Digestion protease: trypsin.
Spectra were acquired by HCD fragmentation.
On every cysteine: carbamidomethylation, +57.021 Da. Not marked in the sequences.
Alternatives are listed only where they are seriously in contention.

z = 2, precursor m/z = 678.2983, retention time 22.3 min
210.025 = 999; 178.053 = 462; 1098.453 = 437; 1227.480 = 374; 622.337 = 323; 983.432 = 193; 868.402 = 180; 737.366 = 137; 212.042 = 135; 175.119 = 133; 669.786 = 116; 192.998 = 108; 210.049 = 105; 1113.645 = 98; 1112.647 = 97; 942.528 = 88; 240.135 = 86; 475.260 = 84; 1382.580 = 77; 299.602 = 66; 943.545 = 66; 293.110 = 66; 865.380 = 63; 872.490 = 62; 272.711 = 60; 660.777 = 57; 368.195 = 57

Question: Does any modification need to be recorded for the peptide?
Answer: No, none.

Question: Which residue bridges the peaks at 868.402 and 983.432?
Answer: The gap equals 115.030 and corresponds to aspartate (D), which has a residue mass of 115.027.

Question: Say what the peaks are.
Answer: 175.119 -> y1+; 475.260 -> y4+; 622.337 -> y5+; 737.366 -> y6+; 868.402 -> y7+; 983.432 -> y8+; 1098.453 -> y9+; 1227.480 -> y10+; 240.135 -> b2-H2O+; 669.786 -> parent-NH3++

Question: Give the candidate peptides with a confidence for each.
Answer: KEDDMDFSNVR, 0.99

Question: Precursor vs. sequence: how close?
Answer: Theory gives m/z 678.2984; the error is then -0.2 ppm.

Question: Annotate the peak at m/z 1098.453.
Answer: m/z 1098.453 represents y9+, namely the last 9 residues (DDMDFSNVR), charge 1+.

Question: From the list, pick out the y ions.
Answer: y1, y4, y5, y6, y7, y8, y9 and y10.

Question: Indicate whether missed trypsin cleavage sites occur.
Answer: The sequence shows 1: after K1.